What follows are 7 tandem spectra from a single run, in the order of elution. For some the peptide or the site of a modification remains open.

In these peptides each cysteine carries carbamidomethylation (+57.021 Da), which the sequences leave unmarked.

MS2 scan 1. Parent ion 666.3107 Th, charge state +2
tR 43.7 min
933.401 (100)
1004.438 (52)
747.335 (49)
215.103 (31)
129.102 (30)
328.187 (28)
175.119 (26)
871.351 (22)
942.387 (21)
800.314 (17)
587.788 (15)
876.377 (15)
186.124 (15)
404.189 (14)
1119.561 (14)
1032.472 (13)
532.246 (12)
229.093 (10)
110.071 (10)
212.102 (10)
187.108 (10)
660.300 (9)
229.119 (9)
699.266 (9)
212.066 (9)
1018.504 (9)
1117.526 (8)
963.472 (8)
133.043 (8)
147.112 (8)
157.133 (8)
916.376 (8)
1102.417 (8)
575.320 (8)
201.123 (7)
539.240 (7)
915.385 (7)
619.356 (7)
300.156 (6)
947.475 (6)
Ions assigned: 175.119 y1+ +R, 404.189 y4+ +GGD, 532.246 y5+ +Q, 660.300 y6+ +Q, 747.335 y7+ +S, 876.377 y8+ +E, 933.401 y9+ +G, 1004.438 y10+ +A, 1117.526 y11+ +L, 215.103 b2+ +VD, 328.187 b3+ +L, 915.385 y9-H2O+, 916.376 y9-NH3+, 187.108 a2+, 201.123 int(DL-CO), 229.119 int(DL), 300.156 int(DLA)
Proposed peptide: VDLAGESQQGGDR
Probability correct: 99%
Mods: none
Chemical formula: C52H86N18O23
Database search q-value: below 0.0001
Residues the ladder does not order: V1-D2, G10-D12
Probable second peptide in the scan: NNCAATCGFCR, 2+, precursor 665.76. Ions: 229.093 b2+, 539.240 y4+, 699.266 y5+, 800.314 y6+, 871.351 y7+, 942.387 y8+, 1102.417 y9+

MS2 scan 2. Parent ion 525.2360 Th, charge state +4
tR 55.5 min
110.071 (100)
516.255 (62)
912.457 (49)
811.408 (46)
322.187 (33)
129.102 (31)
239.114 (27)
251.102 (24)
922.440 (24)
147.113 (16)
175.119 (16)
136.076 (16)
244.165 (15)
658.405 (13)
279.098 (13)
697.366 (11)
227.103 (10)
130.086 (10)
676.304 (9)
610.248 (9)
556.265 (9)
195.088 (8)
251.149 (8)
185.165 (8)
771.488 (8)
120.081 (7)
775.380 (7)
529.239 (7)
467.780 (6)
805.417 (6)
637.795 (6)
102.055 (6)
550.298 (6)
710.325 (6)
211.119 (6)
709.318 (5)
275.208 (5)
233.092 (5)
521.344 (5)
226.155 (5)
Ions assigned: 147.113 y1+ +K, 244.165 y2+ +P, 279.098 b2+ +YD, 129.102 y1-H2O+, 130.086 y1-NH3+, 226.155 y2-H2O+, 251.102 a2+, 102.055 imm. E, 110.071 imm. H, 136.076 imm. Y
Proposed peptide: YDPEADDDEPDDKIVHPK
Probability correct: 60%
Also possible: something else (40%)
Probable second peptide in the scan: HTNFVEFR, 2+, precursor 525.26. Ions: 175.119 y1+, 239.114 b2+, 322.187 y2+, 550.298 y4+, 697.366 y5+, 811.408 y6+, 912.457 y7+

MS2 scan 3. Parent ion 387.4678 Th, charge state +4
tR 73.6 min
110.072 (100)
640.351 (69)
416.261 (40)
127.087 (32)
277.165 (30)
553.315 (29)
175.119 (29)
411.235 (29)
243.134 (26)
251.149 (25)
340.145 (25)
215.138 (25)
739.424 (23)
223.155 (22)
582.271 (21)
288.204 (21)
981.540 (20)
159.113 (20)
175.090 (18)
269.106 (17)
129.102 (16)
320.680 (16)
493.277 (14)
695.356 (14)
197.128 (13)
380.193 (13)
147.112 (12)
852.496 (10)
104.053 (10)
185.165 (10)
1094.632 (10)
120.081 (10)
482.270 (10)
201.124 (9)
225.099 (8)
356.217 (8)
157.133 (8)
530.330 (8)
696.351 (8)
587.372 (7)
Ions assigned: 175.119 y1+ +R, 288.204 y2+ +I, 416.261 y3+ +Q, 553.315 y4+ +H, 277.165 y4++, 640.351 y5+ +S, 320.680 y5++, 739.424 y6+ +V, 852.496 y7+ +L, 981.540 y8+ +E, 1094.632 y9+ +L, 411.235 y10+++ +H, 695.356 b6+, 482.270 y8-H2O++, 157.133 a2+, 215.138 int(LE-CO), 223.155 int(HL-CO), 225.099 int(SH), 243.134 int(LE), 251.149 int(HL), 269.106 int(MH), 340.145 int(AMH), 356.217 int(LEL), 380.193 int(HLE), 493.277 int(HLEL), 104.053 imm. M, 110.072 imm. H
Proposed peptide: IAMHLELVSHQIR
Probability correct: 99%
Mods: none
Chemical formula: C68H115N21O18S
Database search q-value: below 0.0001
Residues the ladder does not order: I1-M3

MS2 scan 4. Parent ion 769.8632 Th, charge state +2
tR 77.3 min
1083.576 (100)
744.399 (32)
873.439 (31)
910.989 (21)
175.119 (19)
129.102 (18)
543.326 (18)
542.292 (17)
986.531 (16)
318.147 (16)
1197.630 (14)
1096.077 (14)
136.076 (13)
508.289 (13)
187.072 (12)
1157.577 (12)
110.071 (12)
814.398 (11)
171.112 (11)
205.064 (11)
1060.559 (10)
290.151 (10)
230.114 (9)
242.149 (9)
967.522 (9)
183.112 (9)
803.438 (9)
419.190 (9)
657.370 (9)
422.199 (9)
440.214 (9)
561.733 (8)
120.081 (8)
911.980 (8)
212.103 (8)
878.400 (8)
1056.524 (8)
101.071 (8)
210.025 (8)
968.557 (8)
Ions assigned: 175.119 y1+ +R, 878.400 y7+, 205.064 b2+ +M[Oxidation]G, 318.147 b3+ +L, 419.190 b4+ +T, 814.398 y7-CH4SO+, 1056.524 y9-CH4SO+, 1157.577 y10-CH4SO+, 290.151 a3+, 101.071 imm. Q
Proposed peptide: M[Oxidation]GLTEIEAVQEM[Oxidation]R
Probability correct: 90%
Mods: oxidation on M1 and oxidation on M12
Chemical formula: C62H107N17O24S2
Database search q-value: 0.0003
Residues the ladder does not order: M1-G2, E5-I6, E7-M12

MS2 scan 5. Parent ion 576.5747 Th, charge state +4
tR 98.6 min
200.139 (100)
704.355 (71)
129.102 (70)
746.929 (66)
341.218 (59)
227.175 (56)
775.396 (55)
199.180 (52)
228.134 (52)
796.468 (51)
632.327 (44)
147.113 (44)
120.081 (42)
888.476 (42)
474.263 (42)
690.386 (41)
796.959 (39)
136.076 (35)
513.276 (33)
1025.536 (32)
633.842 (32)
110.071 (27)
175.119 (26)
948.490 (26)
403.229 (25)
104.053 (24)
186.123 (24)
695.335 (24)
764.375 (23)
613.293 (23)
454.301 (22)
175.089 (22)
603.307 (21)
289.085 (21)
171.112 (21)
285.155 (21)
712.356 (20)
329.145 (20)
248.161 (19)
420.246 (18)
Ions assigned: 147.113 y1+ +K, 248.161 y2+ +T, 420.246 y4+ +AT, 632.327 y6+ +PD, 888.476 y9+ +GAK, 1025.536 y10+ +H, 513.276 y10++, 633.842 y12++ +LQ, 690.386 y13++ +L, 746.929 y14++ +L, 796.468 y15++ +V, 171.112 b2+ +LG, 285.155 b3+ +N, 613.293 b6+ +VDN, 712.356 b7+ +V, 129.102 y1-H2O+, 695.335 b7-NH3+, 329.145 int(NVD), 110.071 imm. H
Proposed peptide: LGNVDNVVLLLQHGAKPDATTK
Probability correct: 99%
Mods: none
Chemical formula: C101H171N29O32
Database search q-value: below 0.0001
Residues the ladder does not order: L1-G2, V4-N6, L11-Q12, G14-K16, P17-D18, A19-T20

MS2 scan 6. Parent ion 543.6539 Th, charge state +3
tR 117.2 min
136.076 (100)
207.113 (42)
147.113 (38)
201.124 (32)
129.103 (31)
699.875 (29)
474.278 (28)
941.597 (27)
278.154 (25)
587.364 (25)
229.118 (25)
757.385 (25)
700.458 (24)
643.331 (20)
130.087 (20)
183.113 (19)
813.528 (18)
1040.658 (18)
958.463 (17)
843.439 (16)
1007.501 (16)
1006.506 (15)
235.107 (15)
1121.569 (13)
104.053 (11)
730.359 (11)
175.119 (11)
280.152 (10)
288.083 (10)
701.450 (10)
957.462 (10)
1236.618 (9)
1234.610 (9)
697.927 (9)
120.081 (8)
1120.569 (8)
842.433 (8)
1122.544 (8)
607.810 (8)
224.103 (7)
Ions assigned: 175.119 y1+ +R, 474.278 y4+ +GNK, 587.364 y5+ +I, 700.458 y6+ +L, 813.528 y7+ +I, 941.597 y8+ +Q, 1040.658 y9+ +V, 697.927 y13++, 235.107 b2+ +YA, 207.113 a2+, 183.113 int(SI-H2O), 201.124 int(SI), 136.076 imm. Y
Proposed peptide: YAGPSIVQILIGNKR
Probability correct: 99%
Mods: none
Chemical formula: C74H125N21O20
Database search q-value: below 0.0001
Residues the ladder does not order: Y1-A2, G3-I6, G12-K14

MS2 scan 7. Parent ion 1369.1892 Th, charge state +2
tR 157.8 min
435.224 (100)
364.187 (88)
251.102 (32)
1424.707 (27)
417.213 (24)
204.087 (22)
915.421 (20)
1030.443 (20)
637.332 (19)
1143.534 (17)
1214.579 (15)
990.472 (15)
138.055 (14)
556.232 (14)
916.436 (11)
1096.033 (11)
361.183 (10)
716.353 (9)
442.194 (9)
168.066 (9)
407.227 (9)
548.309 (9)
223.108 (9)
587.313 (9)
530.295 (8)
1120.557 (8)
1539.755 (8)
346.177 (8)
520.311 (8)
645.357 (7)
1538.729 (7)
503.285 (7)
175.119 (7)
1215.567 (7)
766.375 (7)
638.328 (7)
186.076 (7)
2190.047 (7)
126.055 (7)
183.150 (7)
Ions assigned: 175.119 y1+ +R, 361.183 y3+ +GE, 637.332 y5+ +YI, 915.421 y7+ +YD, 1030.443 y8+ +D, 1143.534 y9+ +I, 1214.579 y10+ +A, 1424.707 y12+ +PI, 990.472 y17++, 251.102 b2+ +SY, 364.187 b3+ +I, 435.224 b4+ +A, 548.309 b5+ +I, 645.357 b6+ +P, 346.177 b3-H2O+, 417.213 b4-H2O+, 530.295 b5-H2O+, 223.108 a2+, 407.227 a4+, 520.311 a5+, 442.194 int(PSQE), 556.232 int(PSQEN)
Proposed peptide: SYIAIPLPSQENPIAIDYDYIGER
Probability correct: 99%
Mods: none
Chemical formula: C125H189N29O40
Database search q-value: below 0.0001
Residues the ladder does not order: S1-Y2, P8-N12, P13-I14, Y18-D19, Y20-I21, G22-E23

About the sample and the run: Organism: Dreissena rostriformis bugensis. The sample was digested using trypsin. Instrument for these spectra: Q Exactive HF-X.